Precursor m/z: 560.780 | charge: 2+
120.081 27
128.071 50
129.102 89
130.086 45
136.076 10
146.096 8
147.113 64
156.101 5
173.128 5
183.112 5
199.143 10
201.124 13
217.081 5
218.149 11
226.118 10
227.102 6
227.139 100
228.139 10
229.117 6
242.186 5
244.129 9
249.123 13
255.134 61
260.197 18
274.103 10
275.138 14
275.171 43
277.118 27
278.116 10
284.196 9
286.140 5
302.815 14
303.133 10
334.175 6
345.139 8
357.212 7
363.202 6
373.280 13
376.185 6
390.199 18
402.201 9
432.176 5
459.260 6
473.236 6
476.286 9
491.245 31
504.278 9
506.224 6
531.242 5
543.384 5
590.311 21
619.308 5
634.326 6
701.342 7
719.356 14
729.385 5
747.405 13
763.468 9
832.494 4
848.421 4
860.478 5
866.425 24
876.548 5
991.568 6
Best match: (+26)-VEFEVTDGAK 0.90
Calculated mass: 1119.5448 Da; Cleavages seen: 8 of 9
Marked peaks: 227.14 a2; 129.10 y1-18; 147.11 y1; 255.13 b2; 130.09 y1-17; 275.17 y3; 491.25 y5; 120.08 F immonium; 277.12 int. EF; 866.43 y8; 590.31 y6; 390.20 y4; 719.36 y7; 201.12 y2-17; 249.12 int. EF-28; 218.15 y2; 274.10 int. TDG; 402.20 b3; 345.14 int. TDGA; 701.34 y7-18; 376.19 int. FEV; 229.12 int. EV; 473.24 y5-18; 531.24 b4; 217.08 int. TD; 848.42 y8-18

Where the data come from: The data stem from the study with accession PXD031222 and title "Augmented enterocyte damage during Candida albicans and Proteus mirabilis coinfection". Species listed for the study: Candida albicans and Proteus mirabilis HI4320. Peptides were produced with trypsin as the protease. Acquired on Q Exactive HF.